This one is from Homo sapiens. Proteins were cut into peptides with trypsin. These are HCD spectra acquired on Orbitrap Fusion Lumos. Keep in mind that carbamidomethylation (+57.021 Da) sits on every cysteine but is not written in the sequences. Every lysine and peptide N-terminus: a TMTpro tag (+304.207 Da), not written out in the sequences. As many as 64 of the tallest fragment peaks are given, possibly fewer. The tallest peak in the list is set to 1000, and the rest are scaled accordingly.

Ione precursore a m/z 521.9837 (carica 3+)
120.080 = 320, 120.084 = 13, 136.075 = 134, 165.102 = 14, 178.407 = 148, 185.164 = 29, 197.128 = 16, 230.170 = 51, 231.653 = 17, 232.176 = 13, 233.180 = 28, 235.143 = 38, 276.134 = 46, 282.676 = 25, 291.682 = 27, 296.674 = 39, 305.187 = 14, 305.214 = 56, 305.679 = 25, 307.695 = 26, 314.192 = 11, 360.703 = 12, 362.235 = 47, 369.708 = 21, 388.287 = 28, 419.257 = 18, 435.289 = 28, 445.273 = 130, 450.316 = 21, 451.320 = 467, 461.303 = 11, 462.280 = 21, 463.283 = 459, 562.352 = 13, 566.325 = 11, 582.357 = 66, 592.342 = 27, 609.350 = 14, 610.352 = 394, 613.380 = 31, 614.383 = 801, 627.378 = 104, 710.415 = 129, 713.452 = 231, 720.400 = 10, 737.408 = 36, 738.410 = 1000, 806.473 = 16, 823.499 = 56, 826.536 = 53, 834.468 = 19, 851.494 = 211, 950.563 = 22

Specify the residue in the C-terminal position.
Lysine (K)

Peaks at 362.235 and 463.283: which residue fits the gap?
A difference of 101.048 is observed; it matches threonine (T), residue mass 101.048.

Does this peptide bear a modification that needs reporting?
Modifications to report: none.

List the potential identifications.
GTFQIVYK (99%)

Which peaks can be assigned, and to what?
ion	m/z
y1 +K	451.32
y2 +Y	614.38
y2 2+	307.70
y3 +V	713.45
y4 +I	826.54
b1 +G	362.24
b2 +T	463.28
b3 +F	610.35
b4 +Q	738.41
b5 +I	851.49
b6 +V	950.56
b2-H2O	445.27
b3-H2O	592.34
b4-H2O	720.40
b5-NH3	834.47
a2	435.29
a3	582.36
a4	710.42
a5	823.50
int FQ	276.13
immonium F	120.08
immonium Y	136.08
intact tag	305.21

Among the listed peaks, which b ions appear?
b1, b2, b3, b4, b5 and b6.

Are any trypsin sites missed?
Zero.

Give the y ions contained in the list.
y1, y2, y3 and y4.

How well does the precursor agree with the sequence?
With a calculated m/z of 521.9845, the error comes to -1.6 ppm.